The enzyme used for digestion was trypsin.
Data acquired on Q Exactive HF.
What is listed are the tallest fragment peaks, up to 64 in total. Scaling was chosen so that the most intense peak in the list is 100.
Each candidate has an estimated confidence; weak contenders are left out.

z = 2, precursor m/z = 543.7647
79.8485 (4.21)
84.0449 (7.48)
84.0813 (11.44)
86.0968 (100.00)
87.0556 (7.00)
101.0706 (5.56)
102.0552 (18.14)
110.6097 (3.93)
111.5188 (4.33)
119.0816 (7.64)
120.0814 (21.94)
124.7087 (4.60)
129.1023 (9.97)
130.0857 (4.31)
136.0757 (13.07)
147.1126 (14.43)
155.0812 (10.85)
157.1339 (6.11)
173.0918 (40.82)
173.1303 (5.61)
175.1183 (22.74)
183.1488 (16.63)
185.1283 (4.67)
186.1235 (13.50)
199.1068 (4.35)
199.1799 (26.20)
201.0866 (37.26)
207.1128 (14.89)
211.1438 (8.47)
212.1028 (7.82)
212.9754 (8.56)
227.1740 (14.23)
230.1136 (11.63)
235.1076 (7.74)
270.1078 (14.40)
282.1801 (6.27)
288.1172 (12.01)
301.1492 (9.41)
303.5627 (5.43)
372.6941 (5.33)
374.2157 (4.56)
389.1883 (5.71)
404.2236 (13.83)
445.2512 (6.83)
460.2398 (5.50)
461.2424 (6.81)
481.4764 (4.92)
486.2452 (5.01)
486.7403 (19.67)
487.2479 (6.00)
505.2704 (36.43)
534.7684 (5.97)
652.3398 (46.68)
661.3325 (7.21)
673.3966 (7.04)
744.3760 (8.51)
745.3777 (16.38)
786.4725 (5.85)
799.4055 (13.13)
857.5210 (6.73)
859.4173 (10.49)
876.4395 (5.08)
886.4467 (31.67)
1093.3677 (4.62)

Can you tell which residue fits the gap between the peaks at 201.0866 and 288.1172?
The spacing of 87.0306 matches serine (S), whose residue mass is 87.0320.

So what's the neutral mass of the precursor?
(m/z − 1.00728) × 2 = 1085.515 Da.

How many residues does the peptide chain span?
It has 10 residues.

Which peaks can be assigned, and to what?
  84.0449 E-H2O immonium
  102.0552 E immonium
  120.0814 F immonium
  173.0918 a2+
  175.1183 y1+
  201.0866 b2+
  212.1028 int(ASA-H2O)
  230.1136 int(ASA)
  270.1078 b3-H2O+
  288.1172 b3+
  404.2236 y4+
  505.2704 y5+
  652.3398 y6+
  799.4055 y7+
  886.4467 y8+

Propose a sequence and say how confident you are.
  AESFFTASAR	very strong, 99%